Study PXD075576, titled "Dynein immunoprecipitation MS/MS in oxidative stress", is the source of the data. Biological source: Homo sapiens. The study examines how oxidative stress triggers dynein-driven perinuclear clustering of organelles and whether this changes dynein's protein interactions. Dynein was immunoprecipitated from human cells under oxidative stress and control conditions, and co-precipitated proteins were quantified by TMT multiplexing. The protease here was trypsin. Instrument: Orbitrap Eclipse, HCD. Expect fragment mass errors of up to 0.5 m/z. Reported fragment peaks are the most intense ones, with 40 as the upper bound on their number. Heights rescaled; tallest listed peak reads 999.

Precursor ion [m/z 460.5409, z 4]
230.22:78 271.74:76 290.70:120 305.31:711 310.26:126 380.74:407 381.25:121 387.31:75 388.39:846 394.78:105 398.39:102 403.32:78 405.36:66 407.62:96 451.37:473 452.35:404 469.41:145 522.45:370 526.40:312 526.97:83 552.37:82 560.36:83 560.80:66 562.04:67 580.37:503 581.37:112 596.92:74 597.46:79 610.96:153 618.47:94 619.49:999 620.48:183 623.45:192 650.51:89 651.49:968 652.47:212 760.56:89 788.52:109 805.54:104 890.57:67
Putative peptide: [+304.2071]-FQAHK[+304.2071]PAK[+304.2071], 0.99
Modifications: a TMTpro tag on the N-terminus, a TMTpro tag on K5 and a TMTpro tag on K8
Chemical formula: C67[13C]21H142N16[15N]6O19
Mass error: -0.2 ppm
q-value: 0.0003
Species: Homo sapiens
Measured neutral mass: 1838.134 Da
Annotated peaks:
230.22 78 none
271.74 76 none
290.70 120 b2(2+)
305.31 711 none
310.26 126 y3(2+)
380.74 407 none
381.25 121 none
387.31 75 none
388.39 846 none
394.78 105 b4(2+)
398.39 102 none
403.32 78 none
405.36 66 none
407.62 96 none
451.37 473 y1
452.35 404 none
469.41 145 none
522.45 370 y2
526.40 312 y4(2+)
526.97 83 none
552.37 82 a2
560.36 83 none
560.80 66 none
562.04 67 none
580.37 503 b2
581.37 112 b2+i
596.92 74 none
597.46 79 none
610.96 153 b5(2+)
618.47 94 none
619.49 999 y3
620.48 183 y3+i
623.45 192 a3
650.51 89 b6-H2O(2+)
651.49 968 b3
652.47 212 b3+i
760.56 89 none
788.52 109 b4
805.54 104 none
890.57 67 none